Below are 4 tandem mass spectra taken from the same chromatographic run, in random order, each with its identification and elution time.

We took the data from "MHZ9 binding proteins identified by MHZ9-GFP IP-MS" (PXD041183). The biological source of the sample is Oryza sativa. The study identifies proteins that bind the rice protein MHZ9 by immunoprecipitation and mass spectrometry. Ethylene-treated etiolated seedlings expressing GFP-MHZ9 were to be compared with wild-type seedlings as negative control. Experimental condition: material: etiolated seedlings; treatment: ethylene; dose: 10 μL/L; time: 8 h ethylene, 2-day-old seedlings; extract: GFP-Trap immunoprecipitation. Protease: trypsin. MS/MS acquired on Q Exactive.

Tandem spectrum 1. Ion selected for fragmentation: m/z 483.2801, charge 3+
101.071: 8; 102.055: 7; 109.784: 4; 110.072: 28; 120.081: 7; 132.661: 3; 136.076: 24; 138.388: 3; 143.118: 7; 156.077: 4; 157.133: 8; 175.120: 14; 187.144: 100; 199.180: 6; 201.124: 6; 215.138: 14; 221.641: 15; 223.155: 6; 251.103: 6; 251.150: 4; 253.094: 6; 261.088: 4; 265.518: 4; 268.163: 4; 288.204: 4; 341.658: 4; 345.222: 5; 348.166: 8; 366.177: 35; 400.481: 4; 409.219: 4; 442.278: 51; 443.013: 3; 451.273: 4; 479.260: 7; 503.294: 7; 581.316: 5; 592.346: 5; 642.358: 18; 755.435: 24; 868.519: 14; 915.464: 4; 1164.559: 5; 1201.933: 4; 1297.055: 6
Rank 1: TLLDHLIAEPGLR - 99%
Annotated peaks: {"immonium E": 102.055, "immonium H": 110.072, "y(1)": 175.120, "a(2)": 187.144, "b(2)": 215.138, "y(4)(2+)": 221.641, "int(HL-CO)": 223.155, "int(HL)": 251.150, "int(DH)": 253.094, "int(PGL)": 268.163, "y(2)": 288.204, "y(3)": 345.222, "int(LDH)": 366.177, "y(4)": 442.278, "int(LLDH)": 479.260, "y(9)(2+)": 503.294, "y(6)": 642.358, "y(7)": 755.435, "y(8)": 868.519}
RT (min): 48.1

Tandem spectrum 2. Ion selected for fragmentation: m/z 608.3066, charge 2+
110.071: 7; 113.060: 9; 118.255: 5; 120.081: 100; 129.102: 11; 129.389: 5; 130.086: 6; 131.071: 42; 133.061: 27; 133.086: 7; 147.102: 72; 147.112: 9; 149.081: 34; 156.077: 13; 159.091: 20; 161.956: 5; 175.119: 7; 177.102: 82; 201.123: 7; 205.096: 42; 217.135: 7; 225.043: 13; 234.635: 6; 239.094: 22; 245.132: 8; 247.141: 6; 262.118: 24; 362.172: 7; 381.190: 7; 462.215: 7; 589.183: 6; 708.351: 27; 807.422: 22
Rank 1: GFGFVVFDAEK - 99%
Annotated peaks: {"immonium F": 120.081, "y(1)-H2O": 129.102, "y(1)-NH3": 130.086, "y(1)": 147.112, "a(2)": 177.102, "b(2)": 205.096, "int(FV)": 247.141, "b(3)": 262.118, "y(4)": 462.215, "y(6)": 708.351, "y(7)": 807.422}
RT (min): 49.6

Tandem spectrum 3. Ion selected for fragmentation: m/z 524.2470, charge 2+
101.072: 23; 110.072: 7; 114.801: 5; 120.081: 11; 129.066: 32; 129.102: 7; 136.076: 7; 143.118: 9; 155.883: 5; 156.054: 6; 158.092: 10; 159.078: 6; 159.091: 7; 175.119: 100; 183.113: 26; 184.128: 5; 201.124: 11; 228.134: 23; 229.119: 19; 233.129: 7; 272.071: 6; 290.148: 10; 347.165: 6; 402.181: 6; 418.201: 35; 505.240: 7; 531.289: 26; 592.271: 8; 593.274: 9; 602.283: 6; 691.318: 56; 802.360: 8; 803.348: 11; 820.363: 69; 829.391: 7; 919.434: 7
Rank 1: GAVEC[+57.0215]LQDR - 99%
Annotated peaks: {"a(2)": 101.072, "b(2)": 129.066, "y(1)-NH3": 158.092, "y(1)": 175.119, "int(VE-CO)": 201.124, "b(3)": 228.134, "int(VE)": 229.119, "y(2)": 290.148, "int(C[+57.0215]LQ)": 402.181, "y(3)": 418.201, "y(4)": 531.289, "y(5)": 691.318, "y(6)-H2O": 802.360, "y(6)": 820.363, "y(7)": 919.434}
RT (min): 20.9

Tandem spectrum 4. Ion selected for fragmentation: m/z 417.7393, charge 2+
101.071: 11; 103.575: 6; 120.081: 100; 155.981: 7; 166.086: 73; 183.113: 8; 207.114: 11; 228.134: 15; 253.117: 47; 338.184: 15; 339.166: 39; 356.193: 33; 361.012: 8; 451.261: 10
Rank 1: QVQLISF - 98%
Annotated peaks: {"a(1)": 101.071, "immonium F": 120.081, "y(1)": 166.086, "b(2)": 228.134, "y(2)": 253.117, "b(3)-H2O": 338.184, "b(3)-NH3": 339.166, "b(3)": 356.193, "b(4)-H2O": 451.261}
RT (min): 49.5